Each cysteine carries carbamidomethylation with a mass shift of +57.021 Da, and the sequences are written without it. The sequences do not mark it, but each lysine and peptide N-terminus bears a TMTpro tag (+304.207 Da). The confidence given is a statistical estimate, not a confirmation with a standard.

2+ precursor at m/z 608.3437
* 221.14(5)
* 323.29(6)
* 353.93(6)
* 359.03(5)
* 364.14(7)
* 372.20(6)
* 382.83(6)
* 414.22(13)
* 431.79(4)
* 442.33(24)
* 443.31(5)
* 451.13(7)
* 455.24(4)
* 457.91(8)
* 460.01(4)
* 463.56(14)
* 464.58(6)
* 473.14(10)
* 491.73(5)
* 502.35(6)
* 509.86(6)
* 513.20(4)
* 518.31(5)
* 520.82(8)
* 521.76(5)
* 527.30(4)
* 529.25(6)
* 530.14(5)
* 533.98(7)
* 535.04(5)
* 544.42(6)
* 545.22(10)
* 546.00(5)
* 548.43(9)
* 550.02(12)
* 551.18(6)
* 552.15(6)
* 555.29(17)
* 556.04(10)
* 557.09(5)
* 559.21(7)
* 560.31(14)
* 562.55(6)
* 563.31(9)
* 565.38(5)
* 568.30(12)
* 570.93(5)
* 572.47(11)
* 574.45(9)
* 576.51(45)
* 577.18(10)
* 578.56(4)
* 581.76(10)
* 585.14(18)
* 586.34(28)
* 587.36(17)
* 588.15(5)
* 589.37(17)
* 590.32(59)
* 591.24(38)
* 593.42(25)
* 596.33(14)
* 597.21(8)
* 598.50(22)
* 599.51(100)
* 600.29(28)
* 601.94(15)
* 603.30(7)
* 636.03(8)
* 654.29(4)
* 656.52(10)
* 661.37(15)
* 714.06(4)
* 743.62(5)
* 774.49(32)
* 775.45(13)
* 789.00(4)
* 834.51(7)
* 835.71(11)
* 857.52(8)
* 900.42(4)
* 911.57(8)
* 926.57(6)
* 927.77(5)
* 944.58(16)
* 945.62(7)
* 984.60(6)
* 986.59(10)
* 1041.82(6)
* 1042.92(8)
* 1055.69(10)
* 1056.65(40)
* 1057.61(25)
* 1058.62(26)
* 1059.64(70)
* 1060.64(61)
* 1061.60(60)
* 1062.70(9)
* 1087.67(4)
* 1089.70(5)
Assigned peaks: {"b1": 442.33, "b1 M+1": 443.31, "y4-H2O": 455.24, "b2": 555.29, "y5": 560.31, "precursor-H2O(2+)": 599.51, "b3": 656.52, "y6": 661.37, "b4": 743.62, "y7": 774.49, "y7 M+1": 775.45, "b5": 857.52, "b6-H2O": 926.57, "b6": 944.58, "b6 M+1": 945.62}
Suggested sequence: HLTSNSPR
Match confidence: very high, 99%
Monoisotopic mass: 1214.6692 Da | Precursor error: +3.0 ppm | Backbone bonds with an ion: 6 of 7 | Stretches of unproven order: P7-R8

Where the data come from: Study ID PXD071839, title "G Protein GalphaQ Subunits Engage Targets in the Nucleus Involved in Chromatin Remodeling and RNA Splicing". Sample organism: Homo sapiens. The sample: strain: HEK293A; material: cells; extract: streptavidin pulldown of biotinylated proteins; multiplexed conditions: Galphaq(Q209L)-TurboID, Galphaq(wild type)-TurboID, TurboID-CaaX control. The digesting enzyme was trypsin. For these measurements the instrument was Orbitrap Fusion and fragmentation was done by CID. Fragment masses are of low resolution, good to about 0.5 m/z.